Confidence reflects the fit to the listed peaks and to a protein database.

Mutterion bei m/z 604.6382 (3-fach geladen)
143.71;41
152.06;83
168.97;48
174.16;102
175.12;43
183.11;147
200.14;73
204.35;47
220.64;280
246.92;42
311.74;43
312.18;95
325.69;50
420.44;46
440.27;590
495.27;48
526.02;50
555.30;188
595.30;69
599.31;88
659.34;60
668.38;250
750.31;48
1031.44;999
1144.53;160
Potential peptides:
1) [-17.0265]-QVAGRYEEDLIDHRK: probable
Modified residues: cyclisation to pyroglutamate on the N-terminus
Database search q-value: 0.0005
Source protein: Sorting nexin lst-4 (lst-4, Q8I4E2)
Protein positions: 292-306
Organism: Caenorhabditis elegans
Observed mass: 1810.893 Da
Order taken from the database: Q1-R5, Y6-D9, H13-K15
Identified fragments: 183.11 [a2], 220.64 [y3 2+], 325.69 [y5-H2O 2+], 440.27 [y3], 495.27 [b5], 555.30 [y4], 668.38 [y5], 1031.44 [b9], 1144.53 [b10]

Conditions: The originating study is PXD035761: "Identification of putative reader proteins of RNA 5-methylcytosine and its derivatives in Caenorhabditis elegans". The sample under study is from Caenorhabditis elegans. Digested with trypsin. Data acquired on Q Exactive. Where isotope peaks gave a fragment's charge, it was converted to its singly charged m/z.